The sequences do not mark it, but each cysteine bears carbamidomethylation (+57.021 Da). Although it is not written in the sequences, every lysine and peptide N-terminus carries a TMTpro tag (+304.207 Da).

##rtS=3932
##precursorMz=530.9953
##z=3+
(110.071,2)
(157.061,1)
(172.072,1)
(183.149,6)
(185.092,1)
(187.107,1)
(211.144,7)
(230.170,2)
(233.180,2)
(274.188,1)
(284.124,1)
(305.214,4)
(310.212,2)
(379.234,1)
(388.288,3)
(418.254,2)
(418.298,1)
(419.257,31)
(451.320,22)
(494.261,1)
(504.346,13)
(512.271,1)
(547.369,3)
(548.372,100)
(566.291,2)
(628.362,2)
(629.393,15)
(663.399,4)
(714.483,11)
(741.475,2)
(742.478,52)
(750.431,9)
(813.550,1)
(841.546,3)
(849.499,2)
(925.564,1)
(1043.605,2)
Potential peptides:
* NIPLVSDPK | almost certain
Modifications: only the fixed ones
Elemental formula: C60[13C]14H125N13[15N]4O20
Cleavages seen: 7 of 8
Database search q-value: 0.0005
Observed mass: 1589.964 Da
Termini: one end was not made by the enzyme
Residues whose order the peaks leave open: I2-P3
Peaks accounted for:
ion	m/z
int. IP-CO	183.15
int. VS	187.11
int. IP	211.14
tag ion	305.21
int. PLV	310.21
b1	419.26
y1	451.32
a2	504.35
int. PLVSD	512.27
y2	548.37
b3	629.39
y3	663.40
a4	714.48
b4	742.48
y4	750.43
a5	813.55
b5	841.55
y5	849.50
b7	1043.61

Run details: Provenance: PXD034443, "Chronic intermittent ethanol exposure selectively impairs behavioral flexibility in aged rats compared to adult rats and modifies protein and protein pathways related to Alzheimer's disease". Taxon: Rattus norvegicus. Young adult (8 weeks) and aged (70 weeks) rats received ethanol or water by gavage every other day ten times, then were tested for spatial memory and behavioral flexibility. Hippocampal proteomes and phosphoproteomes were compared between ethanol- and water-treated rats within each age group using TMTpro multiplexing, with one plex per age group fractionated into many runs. The sample: material: hippocampus; time: aged (70 weeks old at start); tmt mix: ethanol gavage and water gavage rats; fraction: 10. The digesting enzyme was trypsin. Measured on Q Exactive HF.